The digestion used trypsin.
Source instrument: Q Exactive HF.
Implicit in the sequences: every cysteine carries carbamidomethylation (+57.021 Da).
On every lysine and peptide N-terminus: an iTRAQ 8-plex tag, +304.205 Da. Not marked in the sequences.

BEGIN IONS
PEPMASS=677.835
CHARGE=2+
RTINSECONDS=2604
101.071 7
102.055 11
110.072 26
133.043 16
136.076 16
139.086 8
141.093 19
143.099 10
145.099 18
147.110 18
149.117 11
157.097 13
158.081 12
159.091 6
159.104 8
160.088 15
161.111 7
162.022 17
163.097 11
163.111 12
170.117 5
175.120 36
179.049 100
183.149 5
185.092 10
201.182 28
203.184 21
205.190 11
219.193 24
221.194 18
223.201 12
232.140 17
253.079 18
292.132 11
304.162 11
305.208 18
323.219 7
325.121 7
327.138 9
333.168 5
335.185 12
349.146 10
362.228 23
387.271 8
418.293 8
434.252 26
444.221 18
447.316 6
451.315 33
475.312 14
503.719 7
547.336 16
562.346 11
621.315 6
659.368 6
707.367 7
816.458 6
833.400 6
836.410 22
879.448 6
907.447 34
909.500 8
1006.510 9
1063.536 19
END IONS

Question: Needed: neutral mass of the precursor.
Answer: From (m/z − 1.00728) × 2 we get 1353.655 Da.

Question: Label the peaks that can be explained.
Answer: 102.055 [imm. E]; 133.043 [imm. C(cam)]; 179.049 [y1]; 292.132 [y2]; 434.252 [b1]; 547.336 [b2]; 707.367 [b3]; 836.410 [b4]; 879.448 [a5]; 907.447 [b5]; 1006.510 [b6]; 1063.536 [b7]

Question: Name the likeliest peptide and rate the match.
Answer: EICEAVGLC
Probability: 0.99

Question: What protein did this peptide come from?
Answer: Pulmonary surfactant-associated protein B (C7M84_011290, A0A423UA78), residues 338 to 346.